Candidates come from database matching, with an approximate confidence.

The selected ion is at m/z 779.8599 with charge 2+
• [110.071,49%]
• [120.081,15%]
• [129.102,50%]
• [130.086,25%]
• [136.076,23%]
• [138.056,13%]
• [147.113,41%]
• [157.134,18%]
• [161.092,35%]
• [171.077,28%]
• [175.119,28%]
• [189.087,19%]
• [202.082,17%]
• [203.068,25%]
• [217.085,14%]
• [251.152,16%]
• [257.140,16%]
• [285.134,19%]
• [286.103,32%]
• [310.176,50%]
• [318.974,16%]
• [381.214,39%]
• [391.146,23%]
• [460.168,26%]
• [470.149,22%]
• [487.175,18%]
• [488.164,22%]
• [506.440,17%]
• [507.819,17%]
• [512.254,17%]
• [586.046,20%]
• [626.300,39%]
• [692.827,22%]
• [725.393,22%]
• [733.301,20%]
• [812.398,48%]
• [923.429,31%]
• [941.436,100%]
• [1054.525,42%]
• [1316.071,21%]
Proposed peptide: TSDSNIESVNMAYK
Assignment confidence: 99%
Calculated mass: 1557.6981 Da
Precursor mass error: +4.6 ppm
Explained intensity: 65%
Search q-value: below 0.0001
Order not shown by the fragments: T1-S2, D3-S4, S8-V9
Marked peaks:
129.102	y(1)-H2O
130.086	y(1)-NH3
136.076	Imm-Y
147.113	y(1)
161.092	a(2)
171.077	b(2)-H2O
189.087	b(2)
202.082	internal-SN
203.068	internal-SD
286.103	b(3)-H2O
310.176	y(2)
381.214	y(3)
391.146	b(4)
487.175	b(5)-H2O
488.164	b(5)-NH3
512.254	y(4)
626.300	y(5)
812.398	y(7)
923.429	y(8)-H2O
941.436	y(8)
1054.525	y(9)

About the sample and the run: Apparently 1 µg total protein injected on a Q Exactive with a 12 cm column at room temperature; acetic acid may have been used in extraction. enzyme=trypsin. Fragmentation was done with HCD.